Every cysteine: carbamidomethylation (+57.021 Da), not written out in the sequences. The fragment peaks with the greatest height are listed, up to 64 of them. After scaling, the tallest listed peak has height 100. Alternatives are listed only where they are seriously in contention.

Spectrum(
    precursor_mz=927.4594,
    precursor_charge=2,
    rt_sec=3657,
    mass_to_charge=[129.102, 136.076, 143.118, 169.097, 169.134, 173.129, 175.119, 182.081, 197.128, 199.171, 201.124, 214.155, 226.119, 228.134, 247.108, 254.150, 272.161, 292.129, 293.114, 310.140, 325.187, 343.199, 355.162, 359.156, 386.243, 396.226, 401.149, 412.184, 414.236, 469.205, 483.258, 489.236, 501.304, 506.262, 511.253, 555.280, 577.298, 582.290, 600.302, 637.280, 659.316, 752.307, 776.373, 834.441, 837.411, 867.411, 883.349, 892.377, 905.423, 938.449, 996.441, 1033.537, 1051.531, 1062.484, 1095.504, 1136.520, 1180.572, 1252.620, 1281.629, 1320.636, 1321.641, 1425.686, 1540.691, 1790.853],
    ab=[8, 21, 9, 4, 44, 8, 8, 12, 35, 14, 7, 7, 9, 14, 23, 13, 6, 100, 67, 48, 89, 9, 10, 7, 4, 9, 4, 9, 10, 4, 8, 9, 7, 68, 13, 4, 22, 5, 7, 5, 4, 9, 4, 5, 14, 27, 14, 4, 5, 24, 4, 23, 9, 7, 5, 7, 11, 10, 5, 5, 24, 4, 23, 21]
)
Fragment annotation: y7 = 867.411, y8 +A = 938.449, y9 +I = 1051.531, y10 +E = 1180.572, y11 +T = 1281.629, y13 +GS = 1425.686, y14 +D = 1540.691, b2 +IS = 201.124, y1-H2O = 129.102, y9-H2O = 1033.537, b6-H2O = 555.280, a2 = 173.129
Likeliest peptide: ISIDGSTEIAFTEDVEK [good]
PTMs: none
Chemical formula: C80H128N18O32
Calculated monoisotopic mass: 1852.8942 Da
Error: +5.4 ppm
Bond coverage: 8 of 16
Measured neutral mass: 1852.904 Da
Order not fixed by the main ion series: I1-S2, G5-S6, F11-K17

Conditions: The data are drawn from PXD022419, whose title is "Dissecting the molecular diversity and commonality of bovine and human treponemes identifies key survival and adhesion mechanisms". Experimental condition: organism: Treponema phagedenis; material: cell pellet. Digest: trypsin. Data were collected on Q Exactive.